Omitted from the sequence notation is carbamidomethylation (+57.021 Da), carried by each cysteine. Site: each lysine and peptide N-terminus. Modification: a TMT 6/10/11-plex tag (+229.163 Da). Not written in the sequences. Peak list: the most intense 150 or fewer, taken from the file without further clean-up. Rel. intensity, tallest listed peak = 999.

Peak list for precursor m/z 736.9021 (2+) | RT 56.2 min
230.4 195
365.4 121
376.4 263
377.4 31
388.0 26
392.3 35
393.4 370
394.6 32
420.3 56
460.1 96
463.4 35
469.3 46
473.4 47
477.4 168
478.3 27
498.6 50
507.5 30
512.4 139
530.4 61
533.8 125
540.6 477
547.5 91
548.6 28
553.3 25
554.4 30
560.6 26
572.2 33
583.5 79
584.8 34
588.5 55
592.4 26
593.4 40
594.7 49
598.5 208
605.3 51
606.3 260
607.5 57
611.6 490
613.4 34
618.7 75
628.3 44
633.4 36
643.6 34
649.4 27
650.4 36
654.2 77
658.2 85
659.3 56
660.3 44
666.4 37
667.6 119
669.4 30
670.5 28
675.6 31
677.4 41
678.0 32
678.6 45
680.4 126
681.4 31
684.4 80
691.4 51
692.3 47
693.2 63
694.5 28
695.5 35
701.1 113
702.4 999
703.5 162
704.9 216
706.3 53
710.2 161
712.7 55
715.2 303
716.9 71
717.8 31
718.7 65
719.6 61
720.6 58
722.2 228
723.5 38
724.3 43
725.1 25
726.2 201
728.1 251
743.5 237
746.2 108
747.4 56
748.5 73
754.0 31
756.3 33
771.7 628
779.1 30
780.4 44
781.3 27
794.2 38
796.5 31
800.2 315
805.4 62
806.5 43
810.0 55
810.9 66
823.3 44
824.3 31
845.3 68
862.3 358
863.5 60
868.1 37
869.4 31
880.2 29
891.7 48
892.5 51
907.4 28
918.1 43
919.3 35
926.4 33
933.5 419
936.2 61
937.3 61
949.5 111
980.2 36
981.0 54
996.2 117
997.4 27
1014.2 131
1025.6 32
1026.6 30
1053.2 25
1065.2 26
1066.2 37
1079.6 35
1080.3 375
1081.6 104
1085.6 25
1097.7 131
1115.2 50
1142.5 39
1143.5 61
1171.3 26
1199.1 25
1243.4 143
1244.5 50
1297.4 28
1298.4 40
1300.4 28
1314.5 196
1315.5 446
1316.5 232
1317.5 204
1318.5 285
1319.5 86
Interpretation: YFACPQTK - 99%
PTMs: only the fixed ones
Formula: C62[13C]8H107N13[15N]2O17S
Mass error: -0.2 ppm
Explained intensity: 39%
Backbone bonds with an ion: 6 of 7
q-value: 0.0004
Source protein: Terminal uridylyltransferase 4 (TUT4, Q5TAX3)
Location: 706-713
Species: Homo sapiens
Observed mass: 1471.790 Da
Residues whose order the peaks leave open: P5-Q6
Assignments: {"365.4": "a1", "376.4": "y1", "377.4": "y1 M+1", "393.4": "b1", "394.6": "b1 M+1", "477.4": "y2", "478.3": "y2 M+1", "512.4": "a2", "540.6": "b2", "583.5": "a3", "593.4": "b3-H2O", "611.6": "b3", "702.4": "y4", "703.5": "y4 M+1", "728.1": "prec-H2O 2+", "743.5": "a4", "771.7": "b4", "862.3": "y5", "863.5": "y5 M+1", "933.5": "y6", "1080.3": "y7", "1097.7": "b7"}

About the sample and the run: organism=Homo sapiens. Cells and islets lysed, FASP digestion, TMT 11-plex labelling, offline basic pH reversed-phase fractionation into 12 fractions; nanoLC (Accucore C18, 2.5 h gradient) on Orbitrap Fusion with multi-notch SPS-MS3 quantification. Experimental condition: run type: fraction series; material: hiPSC-derived pancreatic endocrine cells and adult pancreatic islets (mixed in TMT pool); extract: basic pH reversed-phase peptide fraction. Digestion protease: trypsin. Fragmentation by CID; spectra measured on Orbitrap Fusion. Fragment tolerance: 0.5 m/z.